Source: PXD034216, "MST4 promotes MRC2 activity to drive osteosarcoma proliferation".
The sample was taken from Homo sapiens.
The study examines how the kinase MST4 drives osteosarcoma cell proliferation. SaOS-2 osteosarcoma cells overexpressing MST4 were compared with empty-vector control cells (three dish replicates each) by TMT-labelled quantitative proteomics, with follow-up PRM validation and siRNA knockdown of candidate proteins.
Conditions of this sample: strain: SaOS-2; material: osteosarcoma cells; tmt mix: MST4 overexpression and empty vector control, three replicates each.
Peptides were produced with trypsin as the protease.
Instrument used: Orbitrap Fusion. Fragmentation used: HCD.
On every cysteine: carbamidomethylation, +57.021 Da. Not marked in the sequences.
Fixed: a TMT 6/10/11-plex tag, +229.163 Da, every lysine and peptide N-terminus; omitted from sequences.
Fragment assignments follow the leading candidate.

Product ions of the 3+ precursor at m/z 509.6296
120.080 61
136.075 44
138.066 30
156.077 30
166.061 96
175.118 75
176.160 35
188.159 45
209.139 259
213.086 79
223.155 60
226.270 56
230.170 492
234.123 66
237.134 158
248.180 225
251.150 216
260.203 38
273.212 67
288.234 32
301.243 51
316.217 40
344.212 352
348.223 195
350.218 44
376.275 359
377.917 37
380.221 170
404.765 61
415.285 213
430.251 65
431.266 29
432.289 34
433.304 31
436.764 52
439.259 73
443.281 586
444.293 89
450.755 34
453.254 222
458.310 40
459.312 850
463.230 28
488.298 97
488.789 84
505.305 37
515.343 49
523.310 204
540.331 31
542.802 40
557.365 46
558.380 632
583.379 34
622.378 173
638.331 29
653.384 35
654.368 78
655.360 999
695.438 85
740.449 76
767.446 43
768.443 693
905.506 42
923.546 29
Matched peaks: 376.28: y1 +K; 523.31: y2 +M[+15.9949]; 622.38: y3 +V; 380.22: y4(2+) +H; 436.76: y5(2+) +L; 542.80: y7(2+) +PN[+0.9840]; 344.21: b1 +N; 443.28: b2 +V; 540.33: b3 +P; 655.36: b4 +N[+0.9840]; 768.44: b5 +L; 905.51: b6 +H; 453.25: b6(2+); 459.31: y2-CH4SO; 558.38: y3-CH4SO; 695.44: y4-CH4SO; 348.22: y4-CH4SO(2+); 404.77: y5-CH4SO(2+); 923.55: y6-CH4SO; 638.33: b4-NH3; 316.22: a1; 415.29: a2; 740.45: a5; 488.30: prec-CH4SO(3+); 209.14: internal HV-CO; 213.09: internal PN[+0.9840]; 223.16: internal LH-CO; 237.13: internal HV; 251.15: internal LH; 350.22: internal LHV; 463.23: internal PN[+0.9840]LH; 230.17: cleaved tag
Peptide call: NVPN[+0.9840]LHVM[+15.9949]K
Assignment confidence: confident
Lower-ranked matches: none in contention
Modifications: deamidation on N4 and oxidation on M8
Chemical formula: C62[13C]8H117N15[15N]2O18S
Precursor error: -1.5 ppm
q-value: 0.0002